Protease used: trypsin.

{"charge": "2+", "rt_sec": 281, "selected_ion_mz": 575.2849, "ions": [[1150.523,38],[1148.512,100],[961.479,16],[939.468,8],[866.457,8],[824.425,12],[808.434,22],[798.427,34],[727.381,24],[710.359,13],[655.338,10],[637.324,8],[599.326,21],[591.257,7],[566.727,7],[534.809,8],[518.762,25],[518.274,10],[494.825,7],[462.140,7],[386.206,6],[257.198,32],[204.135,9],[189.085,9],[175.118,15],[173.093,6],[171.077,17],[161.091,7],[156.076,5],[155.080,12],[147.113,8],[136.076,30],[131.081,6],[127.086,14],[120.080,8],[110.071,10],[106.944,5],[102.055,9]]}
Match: TSYAQSSHIR - high
Modifications: none | Chemical formula: C48H76N16O17 | Matched intensity: 33% | Residues the ladder does not order: T1-S2, S6-I9
Ions assigned:
y(7) 798.427
imm(Y) 136.076
y(6) 727.381
y(5) 599.326
b(2)-H2O 171.077
y(8) 961.479
y(1) 175.118
y(6)-NH3 710.359
imm(H) 110.071
b(2) 189.085
a(2) 161.091